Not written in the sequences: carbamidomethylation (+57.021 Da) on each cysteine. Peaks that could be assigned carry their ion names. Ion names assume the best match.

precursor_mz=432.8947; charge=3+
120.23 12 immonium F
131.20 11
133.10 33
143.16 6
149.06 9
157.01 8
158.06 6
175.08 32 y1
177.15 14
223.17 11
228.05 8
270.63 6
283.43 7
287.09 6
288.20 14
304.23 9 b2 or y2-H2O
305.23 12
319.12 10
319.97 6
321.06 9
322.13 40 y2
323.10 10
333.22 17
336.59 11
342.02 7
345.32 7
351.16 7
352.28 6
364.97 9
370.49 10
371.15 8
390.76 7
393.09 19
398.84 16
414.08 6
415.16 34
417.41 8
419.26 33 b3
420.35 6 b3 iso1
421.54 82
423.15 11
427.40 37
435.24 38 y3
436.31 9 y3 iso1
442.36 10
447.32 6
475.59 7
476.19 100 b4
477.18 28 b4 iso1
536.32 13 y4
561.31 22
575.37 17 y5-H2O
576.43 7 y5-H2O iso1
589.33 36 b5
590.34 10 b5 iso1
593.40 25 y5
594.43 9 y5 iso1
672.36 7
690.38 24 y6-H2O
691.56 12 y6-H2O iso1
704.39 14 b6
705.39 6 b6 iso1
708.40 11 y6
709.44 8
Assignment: RFDGLDGTLFR
Match probability: 99%
Formula: C58H89N17O17; Mass error: +0.0 ppm; Matched intensity: 47%; Cleavages seen: 8 of 10; Organism: Methylorubrum extorquens; Precursor neutral mass: 1295.662 Da; Residues the ladder does not order: R1-D3

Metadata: Sample organism: Methylorubrum extorquens PA1. enzyme=trypsin. Instrument: Orbitrap Fusion, HCD. MS2 resolution: low (0.5 m/z tolerance).